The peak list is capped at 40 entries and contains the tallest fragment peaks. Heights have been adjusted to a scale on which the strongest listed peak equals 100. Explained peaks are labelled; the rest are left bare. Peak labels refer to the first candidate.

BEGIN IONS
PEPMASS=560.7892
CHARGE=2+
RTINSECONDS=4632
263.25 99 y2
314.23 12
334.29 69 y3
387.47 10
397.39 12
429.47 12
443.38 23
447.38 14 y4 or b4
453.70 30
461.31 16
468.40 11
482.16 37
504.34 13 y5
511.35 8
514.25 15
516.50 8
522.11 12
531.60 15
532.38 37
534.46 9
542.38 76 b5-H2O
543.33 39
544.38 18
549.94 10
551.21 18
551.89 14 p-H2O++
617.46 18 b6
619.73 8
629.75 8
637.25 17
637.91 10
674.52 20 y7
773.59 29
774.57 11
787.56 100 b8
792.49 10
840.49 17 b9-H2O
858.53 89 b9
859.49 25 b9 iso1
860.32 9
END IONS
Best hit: VSMELGGLAPF
Est. probability: 99%
Modifications: none; Chemical formula: C51H81N11O15S; Monoisotopic mass: 1119.5634 Da; Precursor error: +0.4 ppm; Share of listed intensity explained: 55%; Backbone bonds with an ion: 4 of 10; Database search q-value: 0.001; From protein: Succinate-semialdehyde dehydrogenase, mitochondrial (Aldh5a1, Q8BWF0); Protein's organism: Mus musculus; Precursor neutral mass: 1119.564 Da; Specificity: one end was not made by the enzyme; Residues the ladder does not order: V1-E4, L5-G6, G7-L8, P10-F11

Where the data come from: The sample was sourced from Mus musculus. The sample: run type: fraction series; material: brain; extract: whole proteome, in-gel tryptic digest; fraction: 8. Cleaved with trypsin. How were the spectra acquired? On LTQ Orbitrap, using CID. MS2 resolution: low (0.5 m/z tolerance).